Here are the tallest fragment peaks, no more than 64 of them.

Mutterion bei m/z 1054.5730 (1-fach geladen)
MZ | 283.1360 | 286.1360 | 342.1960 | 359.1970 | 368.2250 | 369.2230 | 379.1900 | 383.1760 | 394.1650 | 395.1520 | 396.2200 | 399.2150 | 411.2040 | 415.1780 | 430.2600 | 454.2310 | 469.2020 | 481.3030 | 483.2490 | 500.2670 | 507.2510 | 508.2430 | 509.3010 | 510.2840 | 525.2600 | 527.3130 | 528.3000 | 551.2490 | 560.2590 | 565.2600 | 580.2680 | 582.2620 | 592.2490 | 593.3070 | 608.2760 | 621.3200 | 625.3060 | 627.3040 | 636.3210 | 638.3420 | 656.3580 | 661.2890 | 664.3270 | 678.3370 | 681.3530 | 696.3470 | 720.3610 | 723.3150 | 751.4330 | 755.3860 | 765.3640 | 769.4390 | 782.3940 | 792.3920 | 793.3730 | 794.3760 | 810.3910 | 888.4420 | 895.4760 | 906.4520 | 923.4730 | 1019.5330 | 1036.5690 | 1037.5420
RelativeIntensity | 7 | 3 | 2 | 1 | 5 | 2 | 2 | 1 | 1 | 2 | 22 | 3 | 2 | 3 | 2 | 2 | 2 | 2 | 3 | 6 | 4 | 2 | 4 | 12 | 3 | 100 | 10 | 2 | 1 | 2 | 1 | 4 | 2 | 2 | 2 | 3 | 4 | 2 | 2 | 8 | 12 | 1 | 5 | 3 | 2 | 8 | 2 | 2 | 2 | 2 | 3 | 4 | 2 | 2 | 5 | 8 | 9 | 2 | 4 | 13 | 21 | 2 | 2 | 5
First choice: GEVLEPANLL - 99%
Modifications: none; Molecular formula: C47H79N11O16; Matched intensity: 69%; Backbone bonds with an ion: 7 of 9; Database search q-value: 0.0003; Protein: V-type proton ATPase subunit D (ATP6V1D, Q9Y5K8); Stretches of unproven order: G1-V3
Assignments: 283.1360: PAN internal, 286.1360: b3, 342.1960: EVL internal, 396.2200: PANL internal, 399.2150: b4, 430.2600: y4, 510.2840: y5-NH3, 527.3130: y5, 625.3060: b6, 638.3420: y6-H2O, 656.3580: y6, 678.3370: b7-H2O, 696.3470: b7, 751.4330: y7-H2O, 769.4390: y7, 782.3940: a8, 793.3730: b8-NH3, 810.3910: b8, 895.4760: a9, 906.4520: b9-NH3, 923.4730: b9, 1037.5420: prec-NH3

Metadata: The sample was sourced from Homo sapiens. The sample: material: pleural effusion cells; clinical group: epithelioid malignant pleural mesothelioma; extract: HLA class I peptides (W6/32 immunoprecipitation). Proteolytic digestion was not part of the sample preparation. The spectra were recorded on Bruker Daltonics timsTOF series.